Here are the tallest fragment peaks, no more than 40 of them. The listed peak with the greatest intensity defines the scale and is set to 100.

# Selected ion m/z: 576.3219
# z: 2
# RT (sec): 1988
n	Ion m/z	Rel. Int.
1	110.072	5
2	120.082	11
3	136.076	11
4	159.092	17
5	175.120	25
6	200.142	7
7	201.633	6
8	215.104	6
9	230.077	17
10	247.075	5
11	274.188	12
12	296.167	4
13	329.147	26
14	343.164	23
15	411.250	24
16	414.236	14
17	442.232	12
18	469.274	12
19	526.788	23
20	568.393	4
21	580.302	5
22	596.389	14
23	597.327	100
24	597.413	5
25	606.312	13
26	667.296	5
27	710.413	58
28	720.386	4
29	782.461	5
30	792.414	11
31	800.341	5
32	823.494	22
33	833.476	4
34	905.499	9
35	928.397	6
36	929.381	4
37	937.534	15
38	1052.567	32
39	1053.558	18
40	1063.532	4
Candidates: {"VN[Deamidated]NLIWHVR": "confident, 99%"}
Modified residues: deamidation on N2
Chemical formula: C53H82N16O13
Monoisotopic mass: 1150.6247 Da
Precursor mass error: +3.9 ppm
Protein: LIM/homeobox protein Lhx6 (LHX6, Q9UPM6)
Location: 85-93
Organism: Homo sapiens
Neutral mass: 1150.629 Da
Residues whose order the peaks leave open: none
Fragment assignments: y1 at 175.120; y2 at 274.188; y3 at 411.250; y4 at 597.327; y5 at 710.413; y6 at 823.494; y7 at 937.534; y7++ at 469.274; y8 at 1052.567; y8++ at 526.788; b2 at 215.104; b3 at 329.147; b4 at 442.232; y4-NH3 at 580.302; a4 at 414.236; int(N[Deamidated]N) at 230.077; int(N[Deamidated]NL) at 343.164; Imm-H at 110.072; Imm-W at 159.092

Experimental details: Sample species: Homo sapiens. Protease for the digest: trypsin. Fragmentation was carried out by HCD.